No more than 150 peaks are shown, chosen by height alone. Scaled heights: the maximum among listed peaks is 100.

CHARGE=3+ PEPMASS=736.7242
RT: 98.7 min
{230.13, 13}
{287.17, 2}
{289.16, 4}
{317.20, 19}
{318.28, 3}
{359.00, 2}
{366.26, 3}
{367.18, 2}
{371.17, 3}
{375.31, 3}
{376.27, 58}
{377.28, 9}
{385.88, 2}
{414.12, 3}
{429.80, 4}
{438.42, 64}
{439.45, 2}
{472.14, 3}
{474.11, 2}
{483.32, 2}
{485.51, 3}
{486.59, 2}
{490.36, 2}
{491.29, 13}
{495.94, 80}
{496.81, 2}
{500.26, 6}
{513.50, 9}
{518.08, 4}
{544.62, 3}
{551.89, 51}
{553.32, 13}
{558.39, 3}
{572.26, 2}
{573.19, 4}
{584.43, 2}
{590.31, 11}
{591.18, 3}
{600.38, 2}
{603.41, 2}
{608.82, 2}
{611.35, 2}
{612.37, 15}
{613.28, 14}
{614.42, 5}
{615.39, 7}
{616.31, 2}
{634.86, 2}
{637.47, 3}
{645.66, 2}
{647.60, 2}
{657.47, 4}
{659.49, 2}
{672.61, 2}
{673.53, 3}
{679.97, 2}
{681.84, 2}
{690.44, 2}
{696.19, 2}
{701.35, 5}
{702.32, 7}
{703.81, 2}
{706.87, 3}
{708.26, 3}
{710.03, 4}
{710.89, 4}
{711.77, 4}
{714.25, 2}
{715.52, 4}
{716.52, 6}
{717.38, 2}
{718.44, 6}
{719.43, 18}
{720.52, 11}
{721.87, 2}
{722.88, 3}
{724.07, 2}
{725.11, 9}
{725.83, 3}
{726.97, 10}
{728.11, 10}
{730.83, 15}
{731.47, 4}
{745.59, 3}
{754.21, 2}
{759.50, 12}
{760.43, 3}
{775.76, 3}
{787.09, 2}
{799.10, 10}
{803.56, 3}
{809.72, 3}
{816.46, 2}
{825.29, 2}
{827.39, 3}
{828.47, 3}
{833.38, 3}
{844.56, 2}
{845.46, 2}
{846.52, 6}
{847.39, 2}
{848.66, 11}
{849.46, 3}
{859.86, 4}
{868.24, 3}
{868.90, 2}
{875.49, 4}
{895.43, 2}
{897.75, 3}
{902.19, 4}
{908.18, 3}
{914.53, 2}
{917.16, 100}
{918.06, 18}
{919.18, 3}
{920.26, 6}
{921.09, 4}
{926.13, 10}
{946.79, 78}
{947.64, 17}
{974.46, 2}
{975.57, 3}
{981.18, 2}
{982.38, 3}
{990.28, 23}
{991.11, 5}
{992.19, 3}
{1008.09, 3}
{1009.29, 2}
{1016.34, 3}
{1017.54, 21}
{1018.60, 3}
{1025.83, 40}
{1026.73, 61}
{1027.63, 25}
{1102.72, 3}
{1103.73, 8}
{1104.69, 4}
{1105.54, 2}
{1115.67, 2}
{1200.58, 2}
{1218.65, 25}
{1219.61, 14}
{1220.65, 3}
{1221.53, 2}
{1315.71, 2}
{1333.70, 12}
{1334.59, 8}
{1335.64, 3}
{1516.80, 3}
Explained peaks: b1 (317.20) | y1 (376.27) | y1 isotope (377.28) | y5(2+) (438.42) | y2 (491.29) | y6(2+) (495.94) | y7(2+) (553.32) | y3 (590.31) | y3 isotope (591.18) | b4 (612.37) | y4 (719.43) | y4 isotope (720.52) | y10(2+) (725.11) | parent-18(3+) (730.83) | b5 (759.50) | b5 isotope (760.43) | y11(2+) (799.10) | b6-18 (828.47) | b6 (846.52) | b6 isotope (847.39) | y12(2+) (848.66) | y5 (875.49) | b14(2+) (917.16) | y14(2+) (946.79) | b8 (1103.73) | b8 isotope (1104.69) | b9 (1218.65) | b9 isotope (1219.61) | b10 (1333.70) | b10 isotope (1334.59)
Peptide: [TMT6plex]-SPVVFSQEDDREVDK[TMT6plex] (confidence 0.99)
Modifications: a TMT 6/10/11-plex tag on the N-terminus and a TMT 6/10/11-plex tag on K15; Molecular formula: C90[13C]8H156N22[15N]2O33; Error: +1.4 ppm; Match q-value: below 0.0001; Taxon: Homo sapiens; Order taken from the database: P2-V3, Q7-E8

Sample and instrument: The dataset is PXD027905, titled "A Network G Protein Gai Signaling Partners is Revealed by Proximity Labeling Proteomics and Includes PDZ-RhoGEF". In terms of species, the sample is from Homo sapiens. The digesting enzyme was trypsin. Spectra from Orbitrap Fusion, fragmentation method CID. Fragment tolerance: 0.5 m/z.